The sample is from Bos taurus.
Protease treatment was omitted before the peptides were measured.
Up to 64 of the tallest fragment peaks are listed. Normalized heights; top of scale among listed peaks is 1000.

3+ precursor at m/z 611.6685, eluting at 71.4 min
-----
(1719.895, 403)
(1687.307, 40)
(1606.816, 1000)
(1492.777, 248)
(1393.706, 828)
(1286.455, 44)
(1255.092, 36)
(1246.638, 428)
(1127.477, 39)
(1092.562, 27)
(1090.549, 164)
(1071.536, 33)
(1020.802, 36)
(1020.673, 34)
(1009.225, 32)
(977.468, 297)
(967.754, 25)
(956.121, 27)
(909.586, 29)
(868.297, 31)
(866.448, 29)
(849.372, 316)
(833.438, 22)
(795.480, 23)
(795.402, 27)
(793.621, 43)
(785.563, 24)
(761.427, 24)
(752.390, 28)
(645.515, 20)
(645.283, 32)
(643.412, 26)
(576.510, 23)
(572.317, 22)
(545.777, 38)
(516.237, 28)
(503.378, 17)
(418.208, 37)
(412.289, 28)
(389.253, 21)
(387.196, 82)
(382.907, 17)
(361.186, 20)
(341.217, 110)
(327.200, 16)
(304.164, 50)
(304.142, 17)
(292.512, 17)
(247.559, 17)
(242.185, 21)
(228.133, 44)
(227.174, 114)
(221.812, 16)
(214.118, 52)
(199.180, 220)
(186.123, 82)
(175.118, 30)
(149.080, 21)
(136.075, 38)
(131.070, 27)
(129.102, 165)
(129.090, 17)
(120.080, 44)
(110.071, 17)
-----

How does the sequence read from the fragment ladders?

The precursor ion at m/z 611.6685 carries charge 3+, so its neutral mass is 1831.984 Da.

In the y series, reading runs from the C-terminus and begins at water plus a proton (19.018):
y1 175.118: +156.100 = R
y3 387.196: +212.078 = maybe D + P; order not shown
y4 516.237: +129.041 = E
y5 645.283: +129.046 = E
y7 849.372: +204.089 = maybe F + G; order not shown
y8 977.468: +128.096 = K
y9 1090.549: +113.081 = L/I
y? 1246.638: +156.089 = maybe R, or G + V; order not shown
y? 1393.706: +147.068 = F
y? 1492.777: +99.071 = V
y? 1606.816: +114.039 = N
y? 1719.895: +113.079 = L/I
Last y -> MH+ (whole peptide): 113.10 = L/I

For the b series, read from the N-terminus and start from a proton (1.007):
b2 227.174: +226.167 = perhaps L/I + L/I
b3 341.217: +114.043 = N

So far the sequence reads LLNVF[gap 156.089]LK[gap 204.089]EE[gap 212.078]R, with masses in place of the unread parts. Mass does not tell L from I, so L stands for either.

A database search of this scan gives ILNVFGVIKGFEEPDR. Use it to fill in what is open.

156.089 = GV (calculated 156.090)
204.089 = GF (calculated 204.090)
212.078 = PD (calculated 212.080)
Its calculated mass is 1831.983 Da, and the precursor gives 1831.984.

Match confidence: 99%
Fragment assignments: immonium F = 120.080, y1 = 175.118, internal-KG = 186.123, a2 = 199.180, internal-NV = 214.118, b2 = 227.174, internal-LN = 228.133, internal-IK = 242.185, internal-VFG = 304.164, internal-LNV = 327.200, b3 = 341.217, internal-NVF = 361.186, y3 = 387.196, internal-NVFG = 418.208, y4 = 516.237, y9(2+) = 545.777, y5 = 645.283, y14-NH3(2+) = 795.402, y7 = 849.372, y8 = 977.468, y9 = 1090.549, y11 = 1246.638, y12 = 1393.706, y13 = 1492.777, y14 = 1606.816, y15 = 1719.895